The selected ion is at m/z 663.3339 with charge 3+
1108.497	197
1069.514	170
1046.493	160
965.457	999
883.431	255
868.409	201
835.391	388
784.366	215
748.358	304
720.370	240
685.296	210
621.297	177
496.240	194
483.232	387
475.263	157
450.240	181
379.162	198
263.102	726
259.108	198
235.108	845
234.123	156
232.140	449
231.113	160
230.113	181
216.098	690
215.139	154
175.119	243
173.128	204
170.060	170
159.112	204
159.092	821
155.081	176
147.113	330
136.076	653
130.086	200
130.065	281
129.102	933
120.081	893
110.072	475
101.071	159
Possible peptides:
1. KLVTQYFSWSGTDKDGR | 90%
Molecular formula: C89H134N24O28
Mass error: -0.0 ppm
Backbone bonds with an ion: 6 of 16
Organism: Drosophila melanogaster
Measured neutral mass: 1986.980 Da
Annotated peaks: y1 +R = 175.12; y2 +G = 232.14; y4 +KD = 475.26; y7 +GTD = 748.36; y8 +S = 835.39; y10 +SW = 1108.50; imm. Q = 101.07; imm. F = 120.08; imm. Y = 136.08; imm. W = 159.09

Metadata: The sample material stems from Drosophila melanogaster. The digestion used trypsin. MS instrument: Q Exactive | fragmentation: HCD.